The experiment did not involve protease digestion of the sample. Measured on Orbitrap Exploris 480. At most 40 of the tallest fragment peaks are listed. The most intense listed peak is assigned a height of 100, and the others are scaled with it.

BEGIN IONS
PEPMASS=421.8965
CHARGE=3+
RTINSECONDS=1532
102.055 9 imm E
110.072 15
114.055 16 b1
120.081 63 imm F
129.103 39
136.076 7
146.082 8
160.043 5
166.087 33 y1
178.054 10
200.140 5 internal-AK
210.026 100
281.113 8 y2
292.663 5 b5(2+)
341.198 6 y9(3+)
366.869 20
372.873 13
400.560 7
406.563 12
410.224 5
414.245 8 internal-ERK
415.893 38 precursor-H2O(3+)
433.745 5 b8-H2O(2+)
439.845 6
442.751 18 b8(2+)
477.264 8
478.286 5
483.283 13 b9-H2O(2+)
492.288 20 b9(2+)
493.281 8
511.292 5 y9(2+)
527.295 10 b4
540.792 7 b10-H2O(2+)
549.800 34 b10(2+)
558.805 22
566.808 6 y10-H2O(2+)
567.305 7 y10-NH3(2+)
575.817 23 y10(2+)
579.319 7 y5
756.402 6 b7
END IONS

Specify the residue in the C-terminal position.
Residue: phenylalanine (F).

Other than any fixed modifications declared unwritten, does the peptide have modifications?
Yes. To report: acetylation on the N-terminus.

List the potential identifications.
[Acetyl]-AERKGTAKVDF, very high